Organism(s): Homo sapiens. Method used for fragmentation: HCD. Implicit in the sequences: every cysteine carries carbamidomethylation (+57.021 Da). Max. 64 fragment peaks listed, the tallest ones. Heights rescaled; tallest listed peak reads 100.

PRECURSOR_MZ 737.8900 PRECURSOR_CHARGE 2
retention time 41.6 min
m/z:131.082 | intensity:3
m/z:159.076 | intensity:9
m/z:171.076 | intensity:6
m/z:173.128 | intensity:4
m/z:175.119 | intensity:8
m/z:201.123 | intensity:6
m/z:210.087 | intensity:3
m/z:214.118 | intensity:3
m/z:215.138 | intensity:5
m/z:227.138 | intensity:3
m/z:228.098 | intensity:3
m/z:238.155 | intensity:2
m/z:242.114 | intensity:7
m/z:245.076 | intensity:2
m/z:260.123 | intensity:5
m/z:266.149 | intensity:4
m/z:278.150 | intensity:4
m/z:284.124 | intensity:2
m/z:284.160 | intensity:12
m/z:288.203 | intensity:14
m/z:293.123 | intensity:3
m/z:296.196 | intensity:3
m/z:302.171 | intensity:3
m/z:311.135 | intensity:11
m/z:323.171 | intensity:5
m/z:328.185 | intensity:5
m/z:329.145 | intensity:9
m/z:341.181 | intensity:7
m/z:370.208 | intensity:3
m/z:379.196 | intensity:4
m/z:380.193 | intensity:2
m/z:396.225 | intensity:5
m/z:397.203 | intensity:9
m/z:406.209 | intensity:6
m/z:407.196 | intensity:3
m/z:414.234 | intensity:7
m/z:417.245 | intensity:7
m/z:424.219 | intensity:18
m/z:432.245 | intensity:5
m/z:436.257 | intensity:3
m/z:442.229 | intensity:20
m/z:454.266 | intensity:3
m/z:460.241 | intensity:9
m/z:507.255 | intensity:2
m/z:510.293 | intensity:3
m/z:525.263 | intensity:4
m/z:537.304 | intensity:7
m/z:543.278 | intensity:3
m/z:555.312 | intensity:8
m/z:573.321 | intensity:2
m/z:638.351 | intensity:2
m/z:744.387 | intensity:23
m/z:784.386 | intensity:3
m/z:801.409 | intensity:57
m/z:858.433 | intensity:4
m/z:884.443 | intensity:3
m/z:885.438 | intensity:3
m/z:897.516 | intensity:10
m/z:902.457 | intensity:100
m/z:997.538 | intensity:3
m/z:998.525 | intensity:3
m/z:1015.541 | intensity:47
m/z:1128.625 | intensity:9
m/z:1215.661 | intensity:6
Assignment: TGTSLITGPTEEIR
Match confidence: almost certain, 99%
PTMs: none | Molecular formula: C62H107N17O24 | Calculated monoisotopic mass: 1473.7675 Da | Precursor mass error: -1.4 ppm | Bonds covered: 10 of 13 | From protein: Napsin-A (NAPSA, O96009) | Residues: 284-297 | Species: Homo sapiens | Observed mass: 1473.765 Da | Order not fixed by the main ion series: T1-G2, P9-E11
Matched peaks: 175.119 (y1+), 288.203 (y2+), 417.245 (y3+), 744.387 (y6+), 801.409 (y7+), 902.457 (y8+), 1015.541 (y9+), 1128.625 (y10+), 1215.661 (y11+), 159.076 (b2+), 260.123 (b3+), 460.241 (b5+), 573.321 (b6+), 784.386 (y7-NH3+), 884.443 (y8-H2O+), 885.438 (y8-NH3+), 997.538 (y9-H2O+), 242.114 (b3-H2O+), 329.145 (b4-H2O+), 442.229 (b5-H2O+), 555.312 (b6-H2O+), 131.082 (a2+), 432.245 (a5+), 173.128 (internal SL-CO), 201.123 (internal SL), 215.138 (internal IT), 284.160 (internal TSL-H2O), 302.171 (internal TSL)